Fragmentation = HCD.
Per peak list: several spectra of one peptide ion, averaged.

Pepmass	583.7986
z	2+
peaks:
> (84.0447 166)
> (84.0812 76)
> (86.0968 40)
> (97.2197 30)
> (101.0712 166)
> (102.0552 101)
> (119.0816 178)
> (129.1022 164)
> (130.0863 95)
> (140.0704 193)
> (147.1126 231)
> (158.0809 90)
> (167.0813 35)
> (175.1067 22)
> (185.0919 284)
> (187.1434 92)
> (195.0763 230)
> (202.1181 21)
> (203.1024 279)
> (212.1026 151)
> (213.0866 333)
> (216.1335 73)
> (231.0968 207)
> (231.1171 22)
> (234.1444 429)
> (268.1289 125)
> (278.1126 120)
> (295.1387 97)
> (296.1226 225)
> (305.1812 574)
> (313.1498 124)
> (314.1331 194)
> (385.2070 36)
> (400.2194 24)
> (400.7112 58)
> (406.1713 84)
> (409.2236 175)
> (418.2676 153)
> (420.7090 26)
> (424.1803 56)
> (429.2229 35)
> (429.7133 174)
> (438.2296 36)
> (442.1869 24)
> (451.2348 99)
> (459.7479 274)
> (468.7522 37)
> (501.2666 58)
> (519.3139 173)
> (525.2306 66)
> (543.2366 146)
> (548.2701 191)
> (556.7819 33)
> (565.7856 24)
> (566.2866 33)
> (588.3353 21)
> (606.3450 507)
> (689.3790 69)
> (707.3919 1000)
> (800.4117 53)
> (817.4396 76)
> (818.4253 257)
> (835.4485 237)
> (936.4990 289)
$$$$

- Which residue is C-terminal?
  Lysine, K.

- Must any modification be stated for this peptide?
  No.

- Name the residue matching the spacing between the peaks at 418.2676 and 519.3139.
  Gap 101.0463: threonine (T), residue mass 101.0477.

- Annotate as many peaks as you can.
  y(1) +K = 147.11, y(2) +S = 234.14, y(3) +A = 305.18, y(4) +I = 418.27, y(5) +T = 519.31, y(6) +S = 606.35, y(7) +T = 707.39, y(8) +Q = 835.45, y(9) +T = 936.50, y(9)^2 = 468.75, b(2) +ET = 231.10, y(1)-H2O = 129.10, y(1)-NH3 = 130.09, y(2)-H2O = 216.13, y(6)-H2O = 588.34, y(7)-H2O = 689.38, y(8)-H2O = 817.44, y(8)-NH3 = 818.43, y(8)-H2O^2 = 409.22, y(9)-H2O^2 = 459.75, b(2)-H2O = 213.09, b(3)-H2O = 314.13, b(5)-H2O = 543.24, a(1) = 102.06, a(2) = 203.10, immonium E-H2O = 84.04, immonium K-NH3 = 84.08, immonium L/I = 86.10, immonium Q = 101.07

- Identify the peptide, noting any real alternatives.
  ETTQTSTIASK (confident)

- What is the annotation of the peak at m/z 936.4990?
  m/z 936.4990 is labelled y(9), which refers to the last 9 residues (TQTSTIASK), charge 1+.

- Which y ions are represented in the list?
  y1, y2, y3, y4, y5, y6, y7, y8 and y9.

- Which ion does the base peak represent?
  Ion: y(7). m/z: 707.3919. Corresponds to the last 7 residues (TSTIASK), charge 1+.